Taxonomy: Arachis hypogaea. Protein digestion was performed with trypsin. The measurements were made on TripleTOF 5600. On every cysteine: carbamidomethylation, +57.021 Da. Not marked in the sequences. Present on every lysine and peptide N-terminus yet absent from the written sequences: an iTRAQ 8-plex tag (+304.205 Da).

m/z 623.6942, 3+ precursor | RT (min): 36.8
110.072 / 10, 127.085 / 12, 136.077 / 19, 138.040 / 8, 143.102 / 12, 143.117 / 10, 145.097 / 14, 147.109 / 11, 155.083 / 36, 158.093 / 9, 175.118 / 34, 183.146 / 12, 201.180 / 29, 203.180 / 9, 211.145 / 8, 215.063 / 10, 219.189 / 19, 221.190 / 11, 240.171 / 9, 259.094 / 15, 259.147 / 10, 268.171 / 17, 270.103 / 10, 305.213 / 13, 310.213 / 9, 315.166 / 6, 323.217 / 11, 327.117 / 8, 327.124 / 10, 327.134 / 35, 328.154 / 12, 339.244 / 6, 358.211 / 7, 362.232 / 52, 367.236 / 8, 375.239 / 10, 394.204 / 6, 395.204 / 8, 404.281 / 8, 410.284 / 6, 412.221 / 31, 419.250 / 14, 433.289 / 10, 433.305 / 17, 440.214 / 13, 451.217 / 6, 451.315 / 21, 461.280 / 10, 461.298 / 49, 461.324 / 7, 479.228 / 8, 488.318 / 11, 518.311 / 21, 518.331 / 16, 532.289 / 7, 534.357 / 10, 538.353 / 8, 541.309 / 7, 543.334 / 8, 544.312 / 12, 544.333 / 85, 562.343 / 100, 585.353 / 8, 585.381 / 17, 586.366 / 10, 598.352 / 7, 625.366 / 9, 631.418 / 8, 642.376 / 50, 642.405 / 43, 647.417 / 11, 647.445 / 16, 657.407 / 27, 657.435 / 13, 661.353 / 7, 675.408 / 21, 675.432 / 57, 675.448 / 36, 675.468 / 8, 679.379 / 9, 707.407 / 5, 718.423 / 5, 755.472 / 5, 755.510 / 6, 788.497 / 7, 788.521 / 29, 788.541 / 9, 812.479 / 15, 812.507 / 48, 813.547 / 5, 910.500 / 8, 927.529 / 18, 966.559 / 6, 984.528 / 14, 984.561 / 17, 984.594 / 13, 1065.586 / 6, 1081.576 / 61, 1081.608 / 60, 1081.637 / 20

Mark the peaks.
175.118 = y1+, 375.239 = y3+, 488.318 = y4+, 585.381 = y5+, 642.405 = y6+, 755.472 = y7+, 812.507 = y8+, 927.529 = y9+, 984.561 = y10+, 1081.608 = y11+, 541.309 = y11++, 362.232 = b1+, 461.298 = b2+, 562.343 = b3+, 675.432 = b4+, 788.521 = b5+, 158.093 = y1-NH3+, 259.147 = y2-NH3+, 358.211 = y3-NH3+, 625.366 = y6-NH3+, 910.500 = y9-NH3+, 966.559 = y10-H2O+, 532.289 = y11-H2O++, 544.333 = b3-H2O+, 657.435 = b4-H2O+, 433.305 = a2+, 534.357 = a3+, 647.445 = a4+, 127.085 = internal PG-CO, 155.083 = internal PG, 183.146 = internal IP-CO, 211.145 = internal IP, 268.171 = internal IPG, 310.213 = internal PLV, 327.134 = internal PGDG, 367.236 = internal GPLV, 440.214 = internal PGDGI, 305.213 = whole tag

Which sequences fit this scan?
- GVTLIPGDGIGPLVTR (confidence 0.99)

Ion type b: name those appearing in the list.
b1, b2, b3, b4 and b5.

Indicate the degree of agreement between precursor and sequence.
The computed m/z is 623.7085; the error is therefore -23.0 ppm.